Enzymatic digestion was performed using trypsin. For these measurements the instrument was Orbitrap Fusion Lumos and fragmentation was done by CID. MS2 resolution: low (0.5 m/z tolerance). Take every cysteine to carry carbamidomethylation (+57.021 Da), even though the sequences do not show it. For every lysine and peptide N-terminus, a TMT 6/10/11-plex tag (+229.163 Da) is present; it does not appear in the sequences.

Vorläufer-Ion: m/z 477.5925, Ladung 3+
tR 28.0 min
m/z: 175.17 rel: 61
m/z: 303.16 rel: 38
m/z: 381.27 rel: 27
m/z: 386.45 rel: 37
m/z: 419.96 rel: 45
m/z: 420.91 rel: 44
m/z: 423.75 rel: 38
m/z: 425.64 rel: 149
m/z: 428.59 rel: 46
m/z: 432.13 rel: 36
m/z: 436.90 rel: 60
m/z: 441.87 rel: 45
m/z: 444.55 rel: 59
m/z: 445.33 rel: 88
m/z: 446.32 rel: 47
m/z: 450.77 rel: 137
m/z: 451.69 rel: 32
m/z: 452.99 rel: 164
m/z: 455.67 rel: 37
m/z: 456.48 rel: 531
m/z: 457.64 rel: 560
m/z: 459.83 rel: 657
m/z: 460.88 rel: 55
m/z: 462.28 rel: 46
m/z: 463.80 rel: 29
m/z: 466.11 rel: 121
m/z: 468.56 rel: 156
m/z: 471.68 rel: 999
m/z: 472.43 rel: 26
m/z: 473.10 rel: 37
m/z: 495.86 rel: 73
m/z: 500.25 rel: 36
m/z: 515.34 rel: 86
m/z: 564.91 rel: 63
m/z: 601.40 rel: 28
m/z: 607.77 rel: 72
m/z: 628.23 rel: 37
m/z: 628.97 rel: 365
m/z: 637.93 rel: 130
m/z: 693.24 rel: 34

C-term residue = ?
Arginine (R).

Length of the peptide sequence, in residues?
Residues: 9.

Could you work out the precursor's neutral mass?
1429.756 Da, calculated as (m/z − 1.00728) × 3.

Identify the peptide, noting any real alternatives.
QRQEEEARR [probable]

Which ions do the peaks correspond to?
| m/z | ion |
|---|---|
| 175.17 | y(1) |
| 515.34 | b(6) 2+ |
| 628.97 | b(8) 2+ |
| 471.68 | precursor-H2O 3+ |

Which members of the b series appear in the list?
b6 and b8.

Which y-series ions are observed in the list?
y1.

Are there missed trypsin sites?
Yes, 2: after R2 and R8.

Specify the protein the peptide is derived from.
26S proteasome non-ATPase regulatory subunit 4 (Psmd4, A6K2U1), residues 229 to 237.